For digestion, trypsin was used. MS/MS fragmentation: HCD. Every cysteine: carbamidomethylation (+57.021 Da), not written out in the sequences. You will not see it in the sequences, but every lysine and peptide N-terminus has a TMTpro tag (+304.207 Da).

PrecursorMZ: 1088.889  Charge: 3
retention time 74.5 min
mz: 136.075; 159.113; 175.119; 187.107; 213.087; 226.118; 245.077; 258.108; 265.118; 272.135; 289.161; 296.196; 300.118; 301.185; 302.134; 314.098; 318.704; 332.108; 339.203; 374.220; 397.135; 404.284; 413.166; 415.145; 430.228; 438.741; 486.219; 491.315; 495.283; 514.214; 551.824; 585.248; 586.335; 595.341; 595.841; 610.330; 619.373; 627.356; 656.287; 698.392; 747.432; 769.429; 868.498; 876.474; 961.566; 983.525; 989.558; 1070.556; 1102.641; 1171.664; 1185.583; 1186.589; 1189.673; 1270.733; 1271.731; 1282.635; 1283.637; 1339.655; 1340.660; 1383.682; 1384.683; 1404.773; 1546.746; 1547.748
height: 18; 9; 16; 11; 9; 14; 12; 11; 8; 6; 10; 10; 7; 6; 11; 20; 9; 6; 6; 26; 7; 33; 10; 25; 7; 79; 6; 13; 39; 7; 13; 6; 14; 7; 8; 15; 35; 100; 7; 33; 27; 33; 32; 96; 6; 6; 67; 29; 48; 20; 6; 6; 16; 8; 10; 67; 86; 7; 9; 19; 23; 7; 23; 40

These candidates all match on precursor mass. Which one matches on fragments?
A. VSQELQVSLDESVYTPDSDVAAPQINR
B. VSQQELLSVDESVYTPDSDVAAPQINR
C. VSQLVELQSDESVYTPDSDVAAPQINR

Option: B; peptide: VSQQELLSVDESVYTPDSDVAAPQINR.

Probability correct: 0.99
Fragment matches: 136.075 [imm. Y]; 159.113 [int SV-CO]; 175.119 [y1]; 187.107 [int SV]; 213.087 [int PD]; 226.118 [int PQ]; 245.077 [int DE]; 258.108 [int QE]; 265.118 [int YT]; 272.135 [y2-NH3]; 289.161 [y2]; 300.118 [int PDS]; 302.134 [int SVD]; 314.098 [int DES-H2O]; 332.108 [int DES]; 339.203 [int PQI]; 404.284 [b1]; 415.145 [int PDSD]; 491.315 [b2]; 514.214 [int PDSDV]; 585.248 [int PDSDVA]; 610.330 [y5-NH3]; 619.373 [b3]; 627.356 [y5]; 698.392 [y6]; 747.432 [b4]; 769.429 [y7]; 868.498 [y8]; 876.474 [b5]; 961.566 [a6]; 983.525 [y9]; 989.558 [b6]; 1070.556 [y10]; 1102.641 [b7]; 1171.664 [b8-H2O]; 1185.583 [y11]; 1186.589 [y22-NH3^2]; 1189.673 [b8]; 1270.733 [b9-H2O]; 1271.731 [b9-H2O 13C]; 1282.635 [y12]; 1283.637 [y12 13C]; 1383.682 [y13]; 1384.683 [y13 13C]; 1546.746 [y14]; 1547.748 [y14 13C]